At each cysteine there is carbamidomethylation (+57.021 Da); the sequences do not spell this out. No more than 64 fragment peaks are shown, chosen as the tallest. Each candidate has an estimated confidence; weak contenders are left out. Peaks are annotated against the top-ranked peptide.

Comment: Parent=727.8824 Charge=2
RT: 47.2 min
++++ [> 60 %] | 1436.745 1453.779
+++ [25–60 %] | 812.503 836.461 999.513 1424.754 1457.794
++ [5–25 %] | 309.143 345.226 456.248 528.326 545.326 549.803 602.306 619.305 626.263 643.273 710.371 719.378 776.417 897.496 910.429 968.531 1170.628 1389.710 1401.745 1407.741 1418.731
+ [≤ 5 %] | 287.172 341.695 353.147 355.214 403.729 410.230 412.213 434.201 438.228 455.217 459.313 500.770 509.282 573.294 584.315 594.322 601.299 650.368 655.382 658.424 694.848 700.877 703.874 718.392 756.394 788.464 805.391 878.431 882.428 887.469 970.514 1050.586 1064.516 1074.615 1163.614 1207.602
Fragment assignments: -
ID: not identified
Precursor neutral mass: 1453.750 Da

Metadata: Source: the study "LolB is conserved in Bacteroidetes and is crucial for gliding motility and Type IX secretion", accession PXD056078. Taxon: Flavobacterium johnsoniae. Protein digestion was performed with trypsin. MS used: timsTOF Pro.